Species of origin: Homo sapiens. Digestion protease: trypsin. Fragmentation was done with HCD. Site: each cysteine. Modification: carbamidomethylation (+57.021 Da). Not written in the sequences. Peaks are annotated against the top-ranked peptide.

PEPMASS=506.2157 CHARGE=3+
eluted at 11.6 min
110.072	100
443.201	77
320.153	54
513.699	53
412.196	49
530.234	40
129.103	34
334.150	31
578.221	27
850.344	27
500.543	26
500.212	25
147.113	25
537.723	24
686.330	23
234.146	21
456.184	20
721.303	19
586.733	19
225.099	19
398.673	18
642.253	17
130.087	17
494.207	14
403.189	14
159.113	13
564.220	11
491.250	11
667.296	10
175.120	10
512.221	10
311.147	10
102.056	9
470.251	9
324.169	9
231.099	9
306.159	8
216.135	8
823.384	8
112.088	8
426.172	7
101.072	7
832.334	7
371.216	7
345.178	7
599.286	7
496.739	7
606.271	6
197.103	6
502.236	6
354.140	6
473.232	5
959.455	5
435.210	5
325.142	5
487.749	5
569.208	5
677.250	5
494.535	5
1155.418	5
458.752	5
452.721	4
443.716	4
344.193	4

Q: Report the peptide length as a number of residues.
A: The peptide is 13 residues long.

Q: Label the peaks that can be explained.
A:
mz,ion
147.113,y1
234.146,y2
491.250,y4
606.271,y5
721.303,y6
850.344,y7
494.207,y8^2+
537.723,y9^2+
443.201,b4
530.234,b5
667.296,b6
334.150,b6^2+
398.673,b7^2+
456.184,b8^2+
513.699,b9^2+
578.221,b10^2+
642.253,b11^2+
129.103,y1-H2O
130.087,y1-NH3
216.135,y2-H2O
344.193,y3-H2O
345.178,y3-NH3
473.232,y4-H2O
832.334,y7-H2O
311.147,b3-NH3
426.172,b4-NH3
512.221,b5-H2O
325.142,b6-H2O^2+
677.250,b12-NH3^2+
502.236,a5
500.212,parent-H2O^3+
500.543,parent-NH3^3+
197.103,internal SH-CO
225.099,internal SH
354.140,internal SHE
101.072,imm. Q
102.056,imm. E
110.072,imm. H
112.088,imm. R-NH3

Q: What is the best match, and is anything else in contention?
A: RNGDSHEDDEQSK (0.99)

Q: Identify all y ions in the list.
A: y1, y2, y4, y5, y6, y7, y8 and y9.